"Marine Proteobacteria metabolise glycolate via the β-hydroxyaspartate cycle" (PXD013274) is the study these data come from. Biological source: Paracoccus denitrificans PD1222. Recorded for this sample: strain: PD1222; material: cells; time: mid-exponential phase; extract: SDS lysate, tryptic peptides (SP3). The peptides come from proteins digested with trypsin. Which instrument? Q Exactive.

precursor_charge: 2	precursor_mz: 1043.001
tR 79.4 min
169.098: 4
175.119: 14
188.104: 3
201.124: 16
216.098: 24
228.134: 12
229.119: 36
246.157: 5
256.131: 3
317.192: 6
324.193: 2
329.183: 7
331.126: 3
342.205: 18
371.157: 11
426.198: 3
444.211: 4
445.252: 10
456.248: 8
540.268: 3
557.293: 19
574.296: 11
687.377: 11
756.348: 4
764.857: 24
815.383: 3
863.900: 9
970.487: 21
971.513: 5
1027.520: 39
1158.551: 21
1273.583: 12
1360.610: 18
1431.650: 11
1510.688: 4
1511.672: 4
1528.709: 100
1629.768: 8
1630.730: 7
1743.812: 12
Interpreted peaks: {"y15": 1528.709, "y10": 1027.520, "b2": 229.119, "int(NT)": 216.098, "y15++": 764.857, "y11": 1158.551, "y9": 970.487, "b5": 557.293, "b3": 342.205, "y13": 1360.610, "a2": 201.124, "y1": 175.119, "int(IN)": 228.134, "y12": 1273.583, "y17": 1743.812, "int(PASD)": 371.157, "y5": 574.296, "y14": 1431.650, "y6": 687.377, "y4": 445.252, "y17-NH3++": 863.900, "b4": 456.248, "y16": 1629.768, "int(INT)": 329.183, "y3": 317.192, "y2": 246.157, "y15-H2O": 1510.688, "y15-NH3++": 756.348, "int(PA)": 169.098, "y15-NH3": 1511.672, "y16++": 815.383, "b5-NH3": 540.268, "int(PAS)": 256.131, "int(NT-CO)": 188.104, "b3-H2O": 324.193}
Best match: DLINTPASDMGPGELEQAAR
Estimated confidence: confident
Modified residues: none; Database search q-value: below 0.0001; From protein: Leucyl aminopeptidase (Pden_2707, A1B5J7); Residues: 158-177; Species: Paracoccus denitrificans; Order not shown by the fragments: D1-L2, P12-E14